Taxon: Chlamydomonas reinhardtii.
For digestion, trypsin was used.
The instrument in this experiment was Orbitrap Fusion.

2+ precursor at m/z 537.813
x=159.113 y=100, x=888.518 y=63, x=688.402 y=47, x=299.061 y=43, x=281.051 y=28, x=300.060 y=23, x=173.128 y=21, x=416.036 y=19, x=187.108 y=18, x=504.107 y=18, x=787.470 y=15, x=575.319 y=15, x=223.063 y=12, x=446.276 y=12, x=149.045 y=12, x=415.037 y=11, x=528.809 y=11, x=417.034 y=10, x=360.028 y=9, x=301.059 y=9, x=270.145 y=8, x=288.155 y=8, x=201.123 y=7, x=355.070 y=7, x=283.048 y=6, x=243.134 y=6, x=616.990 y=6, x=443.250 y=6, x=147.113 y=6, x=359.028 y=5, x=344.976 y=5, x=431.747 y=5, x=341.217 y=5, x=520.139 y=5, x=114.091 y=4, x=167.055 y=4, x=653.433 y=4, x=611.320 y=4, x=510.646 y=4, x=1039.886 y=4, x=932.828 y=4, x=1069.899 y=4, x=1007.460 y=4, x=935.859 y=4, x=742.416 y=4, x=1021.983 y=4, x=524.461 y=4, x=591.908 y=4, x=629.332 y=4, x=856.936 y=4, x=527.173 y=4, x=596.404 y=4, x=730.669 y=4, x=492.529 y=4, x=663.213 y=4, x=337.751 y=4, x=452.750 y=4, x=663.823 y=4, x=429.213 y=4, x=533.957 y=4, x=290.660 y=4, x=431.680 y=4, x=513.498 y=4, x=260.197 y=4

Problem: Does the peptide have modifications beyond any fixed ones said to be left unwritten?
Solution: No, none.

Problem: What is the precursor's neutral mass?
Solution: It is 1073.611 Da, since (m/z − 1.00728) × 2 gives that value.

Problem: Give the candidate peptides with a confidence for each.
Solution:
  SVTVIEWLK	confident, 99%

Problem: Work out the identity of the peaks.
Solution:
- a2, 159.113
- y7, 888.518
- y5, 688.402
- int VT-28, 173.128
- b2, 187.108
- y6, 787.470
- y4, 575.319
- y3, 446.276
- prec-18^2, 528.809
- b3-18, 270.145
- b3, 288.155
- int VT, 201.123
- int IE, 243.134
- int TVIE, 443.250
- y1, 147.113
- int IEW, 429.213
- y2, 260.197